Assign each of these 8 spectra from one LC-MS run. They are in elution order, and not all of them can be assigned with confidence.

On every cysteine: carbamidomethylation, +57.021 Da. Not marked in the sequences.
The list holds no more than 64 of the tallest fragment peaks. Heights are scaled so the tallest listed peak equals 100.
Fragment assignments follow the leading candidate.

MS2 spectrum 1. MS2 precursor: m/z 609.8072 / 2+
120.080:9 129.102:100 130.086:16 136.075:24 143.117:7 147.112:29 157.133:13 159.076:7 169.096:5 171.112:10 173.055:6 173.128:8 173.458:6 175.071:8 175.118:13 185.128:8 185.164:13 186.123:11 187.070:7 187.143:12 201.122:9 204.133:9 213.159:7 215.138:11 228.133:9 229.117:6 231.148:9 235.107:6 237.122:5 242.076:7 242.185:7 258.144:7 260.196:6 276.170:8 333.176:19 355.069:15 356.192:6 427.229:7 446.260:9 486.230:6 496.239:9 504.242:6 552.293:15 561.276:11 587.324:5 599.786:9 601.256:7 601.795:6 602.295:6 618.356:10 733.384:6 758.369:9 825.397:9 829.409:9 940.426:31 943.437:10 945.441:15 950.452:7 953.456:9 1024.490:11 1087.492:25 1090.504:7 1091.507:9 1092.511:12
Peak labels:
y1 +K 147.11
y3 +GE 333.18
y4 +L 446.26
y9 1087.49
b2 +KF 276.17
y1-H2O 129.10
y1-NH3 130.09
y2-H2O 258.14
parent-NH3^2 599.79
immonium F 120.08
immonium Y 136.08
Best hit: KFSEDYLGEK picked at isotope +3 90%
Modified residues: none
Molecular formula: C55H82N12O19
Calculated monoisotopic mass: 1214.5819 Da
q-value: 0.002
Residues whose order the peaks leave open: S3-Y6, G8-E9

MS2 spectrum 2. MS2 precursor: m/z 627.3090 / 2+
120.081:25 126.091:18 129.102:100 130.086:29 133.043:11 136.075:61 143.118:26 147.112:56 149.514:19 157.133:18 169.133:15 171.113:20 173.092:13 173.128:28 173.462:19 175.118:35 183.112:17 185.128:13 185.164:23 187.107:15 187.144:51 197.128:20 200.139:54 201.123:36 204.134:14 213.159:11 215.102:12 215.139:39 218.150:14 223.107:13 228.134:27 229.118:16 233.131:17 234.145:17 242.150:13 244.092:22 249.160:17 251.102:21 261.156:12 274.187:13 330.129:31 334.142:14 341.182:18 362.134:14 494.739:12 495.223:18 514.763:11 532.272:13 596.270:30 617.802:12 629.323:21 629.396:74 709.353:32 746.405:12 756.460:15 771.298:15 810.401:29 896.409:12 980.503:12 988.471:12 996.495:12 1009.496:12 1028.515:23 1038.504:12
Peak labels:
y1 +K 147.11
y2 +S 234.15
y5 +GGM[Oxidation] 495.22
y6 +T 596.27
y7 +I 709.35
y8 +T 810.40
y10 +DL 1038.50
b2 +VD 215.10
b3 +D 330.13
y1-H2O 129.10
y1-NH3 130.09
y6-CH4SO 532.27
y8-CH4SO 746.41
a2 187.11
parent-H2O^2 617.80
Best hit: VDDLTITGGM[Oxidation]SK picked at isotope +1 99%
Modified residues: oxidation on M10
Molecular formula: C51H89N13O21S
Calculated monoisotopic mass: 1251.6017 Da
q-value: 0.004
Residues whose order the peaks leave open: V1-D2, G8-M10

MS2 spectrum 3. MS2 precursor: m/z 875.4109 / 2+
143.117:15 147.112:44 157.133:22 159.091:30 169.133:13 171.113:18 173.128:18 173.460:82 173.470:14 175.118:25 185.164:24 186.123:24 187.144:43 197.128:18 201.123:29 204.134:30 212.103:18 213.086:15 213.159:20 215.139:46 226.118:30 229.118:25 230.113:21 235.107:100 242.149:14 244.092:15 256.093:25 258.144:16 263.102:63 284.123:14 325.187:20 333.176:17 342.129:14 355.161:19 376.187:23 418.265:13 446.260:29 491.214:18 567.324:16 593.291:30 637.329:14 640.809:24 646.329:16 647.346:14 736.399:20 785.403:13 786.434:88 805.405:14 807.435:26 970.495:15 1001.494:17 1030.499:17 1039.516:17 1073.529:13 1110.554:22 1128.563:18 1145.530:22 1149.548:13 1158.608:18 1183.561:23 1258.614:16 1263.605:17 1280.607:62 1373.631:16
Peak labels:
y1 +K 147.11
y3 +GE 333.18
y4 +L 446.26
y7 +PKD 786.43
y9 +ED 1030.50
y10 +D 1145.53
y11 +L 1258.61
y12 +D 1373.63
b2 +DF 263.10
b3 +L 376.19
b4 +D 491.21
y2-H2O 258.14
a2 235.11
internal EDP 342.13
Best hit: DFLDLDEDPKDLGEK picked at isotope +1 90%
Modified residues: none
Molecular formula: C76H117N17O30
Calculated monoisotopic mass: 1747.8152 Da
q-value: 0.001
Residues whose order the peaks leave open: D1-F2, E7-D8, P9-D11, G13-E14

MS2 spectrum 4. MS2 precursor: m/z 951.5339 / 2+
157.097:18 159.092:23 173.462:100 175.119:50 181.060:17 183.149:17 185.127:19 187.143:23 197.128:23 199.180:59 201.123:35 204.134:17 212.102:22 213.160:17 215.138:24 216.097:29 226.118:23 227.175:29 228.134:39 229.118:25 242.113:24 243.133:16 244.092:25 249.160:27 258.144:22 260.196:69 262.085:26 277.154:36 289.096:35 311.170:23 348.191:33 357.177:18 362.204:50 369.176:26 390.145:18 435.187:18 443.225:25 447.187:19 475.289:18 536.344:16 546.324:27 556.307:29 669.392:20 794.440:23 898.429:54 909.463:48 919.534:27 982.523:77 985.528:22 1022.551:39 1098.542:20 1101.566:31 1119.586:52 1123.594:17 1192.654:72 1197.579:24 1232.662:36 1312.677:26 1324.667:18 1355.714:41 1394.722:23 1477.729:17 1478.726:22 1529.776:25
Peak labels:
y2 +LK 260.20
y4 +YI 536.34
y8 982.52
y9 +H 1119.59
y10 +I 1232.66
b2 +LL 227.18
b5 +SQN 556.31
b6 +L 669.39
b8 +IH 919.53
y9-H2O 1101.57
a2 199.18
internal LSQN 443.23
internal PAYD 447.19
Best hit: LLSQNLIHPAYDYILK picked at isotope +1 99%
Modified residues: none
Molecular formula: C90H141N21O24
Calculated monoisotopic mass: 1900.0458 Da
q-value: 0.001
Residues whose order the peaks leave open: S3-N5, P9-D12, Y13-I14, L15-K16

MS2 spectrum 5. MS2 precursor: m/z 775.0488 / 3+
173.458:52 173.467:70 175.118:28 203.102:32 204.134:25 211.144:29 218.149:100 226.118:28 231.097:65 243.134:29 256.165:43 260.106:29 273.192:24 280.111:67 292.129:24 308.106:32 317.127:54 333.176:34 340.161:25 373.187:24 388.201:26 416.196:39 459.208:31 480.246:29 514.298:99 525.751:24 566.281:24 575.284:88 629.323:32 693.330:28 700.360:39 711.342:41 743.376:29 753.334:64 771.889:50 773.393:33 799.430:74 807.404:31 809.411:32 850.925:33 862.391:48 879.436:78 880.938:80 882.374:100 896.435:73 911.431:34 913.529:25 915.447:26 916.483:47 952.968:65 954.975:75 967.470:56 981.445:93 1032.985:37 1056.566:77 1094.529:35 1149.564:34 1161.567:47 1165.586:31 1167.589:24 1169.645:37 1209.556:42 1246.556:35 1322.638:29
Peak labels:
y2 +AK 218.15
y3 +D 333.18
y8 911.43
y10 +HL 1161.57
y14^2 743.38
y15^2 +G 771.89
y16^2 +A 807.40
y17^2 +S 850.93
y18^2 +G 879.44
y19^2 +F 952.97
y20^2 +C 1032.99
b3 +VGV 256.17
b4 +C 416.20
a4 388.20
internal AGP 226.12
internal FGS 292.13
internal GVC 317.13
Best hit: VGVCFGSAGPGAVHLMNGLYDAK picked at isotope +3 99%
Modified residues: only the fixed ones
Molecular formula: C102H158N28O30S2
Calculated monoisotopic mass: 2319.1140 Da
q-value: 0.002
Residues whose order the peaks leave open: V1-V3, P10-V13, H14-L15, M16-Y20, A22-K23

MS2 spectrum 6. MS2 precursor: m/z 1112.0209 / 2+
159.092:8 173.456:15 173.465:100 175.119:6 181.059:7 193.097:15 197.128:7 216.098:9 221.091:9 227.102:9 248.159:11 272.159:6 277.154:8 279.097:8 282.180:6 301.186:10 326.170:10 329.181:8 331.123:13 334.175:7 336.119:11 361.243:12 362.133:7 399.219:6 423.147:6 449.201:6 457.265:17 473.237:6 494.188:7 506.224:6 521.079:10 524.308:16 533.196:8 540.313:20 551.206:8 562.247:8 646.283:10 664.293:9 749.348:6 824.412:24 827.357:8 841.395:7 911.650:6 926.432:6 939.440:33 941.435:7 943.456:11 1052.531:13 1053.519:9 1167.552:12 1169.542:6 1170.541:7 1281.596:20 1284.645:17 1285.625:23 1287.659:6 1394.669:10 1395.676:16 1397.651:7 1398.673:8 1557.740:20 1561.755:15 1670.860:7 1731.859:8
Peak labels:
y2 +TK 248.16
y3 +L 361.24
y4 +Y 524.31
y7 +GNE 824.41
y8 +N[Deamidated] 939.44
y9 +L 1052.53
y10 +D 1167.55
y11 +N 1281.60
y12 +L 1394.67
y13 +Y 1557.74
y17^2 943.46
b2 +GY 221.09
b3 +D 336.12
b4 +S 423.15
b5 +A 494.19
b6 +G 551.21
b7 +I 664.29
b8 +Y 827.36
b6-H2O 533.20
b7-H2O 646.28
a2 193.10
internal SAG 216.10
internal SAGI 329.18
internal DSAG 331.12
internal GIY 334.18
internal YLND 506.22
y12 M+1 1395.68
Best hit: GYDSAGIYLNDLN[Deamidated]GNEYLTK picked at isotope +2 90%
Modified residues: deamidation on N13
Molecular formula: C98H145N23O36
Calculated monoisotopic mass: 2220.0223 Da
Residues whose order the peaks leave open: G1-Y2, G14-E16, T19-K20

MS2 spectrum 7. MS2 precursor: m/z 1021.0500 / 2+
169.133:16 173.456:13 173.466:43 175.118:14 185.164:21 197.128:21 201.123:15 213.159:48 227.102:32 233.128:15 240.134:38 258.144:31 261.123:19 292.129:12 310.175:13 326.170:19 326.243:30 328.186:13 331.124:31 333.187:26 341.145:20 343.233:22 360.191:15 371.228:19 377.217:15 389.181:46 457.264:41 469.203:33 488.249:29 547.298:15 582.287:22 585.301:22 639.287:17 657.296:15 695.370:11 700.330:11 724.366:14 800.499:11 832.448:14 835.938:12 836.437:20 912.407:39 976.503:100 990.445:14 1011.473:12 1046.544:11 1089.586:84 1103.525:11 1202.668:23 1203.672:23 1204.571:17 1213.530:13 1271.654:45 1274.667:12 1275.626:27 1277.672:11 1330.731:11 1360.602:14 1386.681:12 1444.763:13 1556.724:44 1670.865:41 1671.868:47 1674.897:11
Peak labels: -
Best hit: no confident match

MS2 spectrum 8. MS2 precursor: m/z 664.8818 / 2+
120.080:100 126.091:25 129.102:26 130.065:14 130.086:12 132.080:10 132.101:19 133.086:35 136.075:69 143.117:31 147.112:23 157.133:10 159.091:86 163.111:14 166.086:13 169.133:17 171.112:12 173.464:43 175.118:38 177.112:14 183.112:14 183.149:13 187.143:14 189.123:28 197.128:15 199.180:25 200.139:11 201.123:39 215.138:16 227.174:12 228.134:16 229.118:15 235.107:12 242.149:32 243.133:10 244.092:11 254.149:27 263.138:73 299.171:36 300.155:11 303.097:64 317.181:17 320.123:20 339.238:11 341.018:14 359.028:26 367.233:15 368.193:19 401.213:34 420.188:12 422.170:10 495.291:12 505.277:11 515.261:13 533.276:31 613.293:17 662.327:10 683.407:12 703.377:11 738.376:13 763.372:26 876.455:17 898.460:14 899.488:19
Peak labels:
y1 +L 132.10
y2 +G 189.12
y3 +Q 317.18
y7 683.41
b2 +LG 171.11
b3 +G 228.13
b6 +FSA 533.28
b8 +IG 703.38
b10 +PV 899.49
y3-H2O 299.17
y3-NH3 300.16
b6-H2O 515.26
a2 143.12
a3 200.14
a6 505.28
internal AIG 242.15
internal GPV 254.15
internal IGPV 367.23
internal PVLQG 495.29
immonium F 120.08
Best hit: LGGFSAIGPVLQGL 99%
Modified residues: none
Molecular formula: C62H101N15O17
Calculated monoisotopic mass: 1327.7500 Da
Error: -0.7 ppm
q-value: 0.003
Cleavage: one end was not made by the enzyme
Residues whose order the peaks leave open: L1-G2, F4-A6, P9-V10

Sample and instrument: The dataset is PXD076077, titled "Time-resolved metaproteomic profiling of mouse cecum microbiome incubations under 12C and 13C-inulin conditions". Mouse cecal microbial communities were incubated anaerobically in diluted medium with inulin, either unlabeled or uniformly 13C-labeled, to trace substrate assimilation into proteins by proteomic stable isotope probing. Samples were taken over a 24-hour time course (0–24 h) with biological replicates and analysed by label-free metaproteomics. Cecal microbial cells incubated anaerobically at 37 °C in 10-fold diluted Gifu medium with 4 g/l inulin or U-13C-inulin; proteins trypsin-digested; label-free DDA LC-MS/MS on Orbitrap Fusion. The protease used was trypsin. How were the spectra acquired? On Orbitrap Fusion, using HCD.